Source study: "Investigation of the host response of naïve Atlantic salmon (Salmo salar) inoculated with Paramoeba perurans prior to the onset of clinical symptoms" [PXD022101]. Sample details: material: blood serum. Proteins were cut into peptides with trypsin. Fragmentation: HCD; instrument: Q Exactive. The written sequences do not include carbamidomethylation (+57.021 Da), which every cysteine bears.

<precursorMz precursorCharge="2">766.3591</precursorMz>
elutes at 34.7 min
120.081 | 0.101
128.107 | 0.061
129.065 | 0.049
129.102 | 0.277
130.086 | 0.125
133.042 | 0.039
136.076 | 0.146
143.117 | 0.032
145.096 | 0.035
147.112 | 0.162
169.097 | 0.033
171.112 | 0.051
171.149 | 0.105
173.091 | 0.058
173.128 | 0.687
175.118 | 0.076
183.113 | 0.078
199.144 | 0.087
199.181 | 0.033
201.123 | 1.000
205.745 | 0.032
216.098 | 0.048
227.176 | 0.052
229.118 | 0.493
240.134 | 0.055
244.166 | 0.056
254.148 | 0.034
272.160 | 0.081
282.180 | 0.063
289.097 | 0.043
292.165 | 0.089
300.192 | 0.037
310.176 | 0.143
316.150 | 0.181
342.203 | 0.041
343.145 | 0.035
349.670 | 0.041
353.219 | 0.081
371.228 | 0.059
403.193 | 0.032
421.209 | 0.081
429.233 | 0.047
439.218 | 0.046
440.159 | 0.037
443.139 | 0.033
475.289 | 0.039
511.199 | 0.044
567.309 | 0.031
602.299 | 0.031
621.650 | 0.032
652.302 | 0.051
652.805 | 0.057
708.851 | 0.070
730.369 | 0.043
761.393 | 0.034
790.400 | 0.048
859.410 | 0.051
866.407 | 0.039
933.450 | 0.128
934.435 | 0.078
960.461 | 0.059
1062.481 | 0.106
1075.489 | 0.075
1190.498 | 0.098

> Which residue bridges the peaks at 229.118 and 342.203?
Spacing 113.085 -> leucine or isoleucine (L/I), residue mass 113.084.

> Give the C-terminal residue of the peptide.
K, that is, lysine.

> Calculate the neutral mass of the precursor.
Applying (m/z − 1.00728) × 2 yields 1530.704 Da.

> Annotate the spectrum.
mz,ion
147.11,y1
310.18,y2
439.22,y3
567.31,y4
730.37,y5
859.41,y6
960.46,y7
1075.49,y8
1190.50,y9
652.30,y10++
708.85,y11++
229.12,b2
342.20,b3
129.10,y1-H2O
130.09,y1-NH3
292.17,y2-H2O
421.21,y3-H2O
201.12,a2
199.18,int. LL-CO
227.18,int. LL
136.08,imm Y
652.81,y10++ 13C

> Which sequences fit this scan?
#1 DLLDDTEYKEYK (confidence 99%)